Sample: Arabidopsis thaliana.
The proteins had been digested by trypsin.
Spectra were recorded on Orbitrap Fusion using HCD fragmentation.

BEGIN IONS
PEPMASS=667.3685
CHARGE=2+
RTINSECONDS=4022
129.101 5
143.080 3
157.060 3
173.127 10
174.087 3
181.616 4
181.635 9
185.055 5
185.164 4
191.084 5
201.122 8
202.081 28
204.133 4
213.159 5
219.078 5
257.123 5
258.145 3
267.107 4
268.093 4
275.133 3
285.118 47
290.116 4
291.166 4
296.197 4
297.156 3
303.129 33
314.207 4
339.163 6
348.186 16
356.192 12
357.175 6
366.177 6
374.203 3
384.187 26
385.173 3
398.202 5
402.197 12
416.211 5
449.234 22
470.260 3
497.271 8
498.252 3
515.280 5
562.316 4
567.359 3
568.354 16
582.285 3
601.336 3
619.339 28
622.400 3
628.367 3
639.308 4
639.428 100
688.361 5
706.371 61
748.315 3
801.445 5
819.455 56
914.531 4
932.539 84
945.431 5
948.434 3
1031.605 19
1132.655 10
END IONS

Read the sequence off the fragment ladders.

A precursor at m/z 667.3685 with charge 2+ means a neutral mass of 1332.722 Da.

y series from the C-terminal end, starting value H2O + H+ (19.018):
y2 204.133: +185.115 = a gap that could be G + K
y3 291.166: +87.033 = S
y4 348.186: +57.020 = G
y5 449.234: +101.048 = T
y6 562.316: +113.082 = L/I
y7 619.339: +57.023 = G
y8 706.371: +87.032 = S
y9 819.455: +113.084 = L/I
y10 932.539: +113.084 = L/I
y11 1031.605: +99.066 = V
y12 1132.655: +101.050 = T
Intact peptide (MH+) less the final y ion: 201.07 = a gap that could be N + S

Series: b; read from: N-terminus; start: a proton (1.007):
b2 202.081: +201.074 = a gap that could be N + S
b3 303.129: +101.048 = T
b4 402.197: +99.068 = V
b5 515.280: +113.083 = L/I
b6 628.367: +113.087 = L/I

That gives [gap 201.074]TVLLSGLTGS[gap 185.115]; these steps do not settle the rest. I and L are not distinguished.

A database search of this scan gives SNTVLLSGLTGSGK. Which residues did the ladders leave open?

Gap 201.074 -> SN (201.075)
Gap 185.115 -> GK (185.116)
The whole peptide comes to 1332.725 Da, against 1332.722 measured.

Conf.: confident, 99%
Labelled peaks: 204.13 (y2), 291.17 (y3), 348.19 (y4), 449.23 (y5), 562.32 (y6), 619.34 (y7), 706.37 (y8), 819.46 (y9), 932.54 (y10), 1031.61 (y11), 1132.66 (y12), 202.08 (b2), 303.13 (b3), 402.20 (b4), 515.28 (b5), 628.37 (b6), 129.10 (y1-18), 688.36 (y8-18), 801.45 (y9-18), 914.53 (y10-18), 185.06 (b2-17), 285.12 (b3-18), 384.19 (b4-18), 385.17 (b4-17), 497.27 (b5-18), 498.25 (b5-17), 174.09 (a2), 275.13 (a3), 374.20 (a4), 173.13 (internal TV-28), 185.16 (internal VL-28), 201.12 (internal TV), 213.16 (internal VL), 258.15 (internal LSG), 296.20 (internal TVL-18), 314.21 (internal TVL)